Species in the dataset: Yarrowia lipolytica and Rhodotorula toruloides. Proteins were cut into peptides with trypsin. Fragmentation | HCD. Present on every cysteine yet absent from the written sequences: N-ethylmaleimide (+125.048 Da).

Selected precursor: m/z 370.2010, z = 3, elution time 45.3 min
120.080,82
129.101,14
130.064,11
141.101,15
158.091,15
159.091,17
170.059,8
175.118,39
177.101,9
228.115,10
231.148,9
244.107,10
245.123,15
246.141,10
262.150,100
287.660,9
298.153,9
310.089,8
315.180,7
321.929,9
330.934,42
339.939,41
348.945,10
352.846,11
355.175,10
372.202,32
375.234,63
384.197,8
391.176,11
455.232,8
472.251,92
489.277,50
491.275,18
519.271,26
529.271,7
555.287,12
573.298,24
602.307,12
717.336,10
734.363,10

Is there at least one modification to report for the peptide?
The answer is no.

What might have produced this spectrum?
KWGFTNLSR (prob. 99%)

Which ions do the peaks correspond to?
120.08	immonium F
158.09	b2++
159.09	immonium W
175.12	y1
244.11	int(WG)
245.12	y2-NH3
262.15	y2
298.15	b2-NH3
315.18	b2
355.18	b3-NH3
372.20	b3
375.23	y3
391.18	int(WGF)
472.25	y4-NH3
489.28	y4
491.28	a4
519.27	b4
573.30	y5-NH3
602.31	b5-H2O
717.34	b6-NH3
734.36	b6

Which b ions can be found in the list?
b2, b3, b4 and b6.

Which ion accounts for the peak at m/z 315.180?
The ion b2 accounts for m/z 315.180: the first 2 residues (KW), charge 1+.